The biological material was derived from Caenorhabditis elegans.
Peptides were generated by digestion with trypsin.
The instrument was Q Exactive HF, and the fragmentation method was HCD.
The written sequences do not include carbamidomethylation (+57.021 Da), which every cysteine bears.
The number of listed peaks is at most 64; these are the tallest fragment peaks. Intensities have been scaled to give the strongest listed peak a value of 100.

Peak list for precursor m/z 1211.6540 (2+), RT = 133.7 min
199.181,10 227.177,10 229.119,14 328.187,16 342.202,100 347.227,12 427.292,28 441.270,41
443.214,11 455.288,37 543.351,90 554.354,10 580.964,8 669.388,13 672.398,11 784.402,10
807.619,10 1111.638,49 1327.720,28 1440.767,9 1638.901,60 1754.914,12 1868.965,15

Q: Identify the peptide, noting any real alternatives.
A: ILDLVDDPTIDTPSAALEPVLSK
Estimated confidence: 99%
Lower-ranked matches: none found

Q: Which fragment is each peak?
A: 347.227 y3 +LSK | 543.351 y5 +PV | 672.398 y6 +E | 1111.638 y11 | 1327.720 y13 +DT | 1440.767 y14 +I | 1638.901 y16 +PT | 1868.965 y18 +DD | 227.177 b2 +IL | 342.202 b3 +D | 455.288 b4 +L | 554.354 b5 +V | 669.388 b6 +D | 784.402 b7 +D | 199.181 a2 | 427.292 a4 | 229.119 internal LD | 328.187 internal DLV | 441.270 internal LDLV | 443.214 internal DLVD

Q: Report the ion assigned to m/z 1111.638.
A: That's y11 at m/z 1111.638, in other words the last 11 residues (PSAALEPVLSK), charge 1+.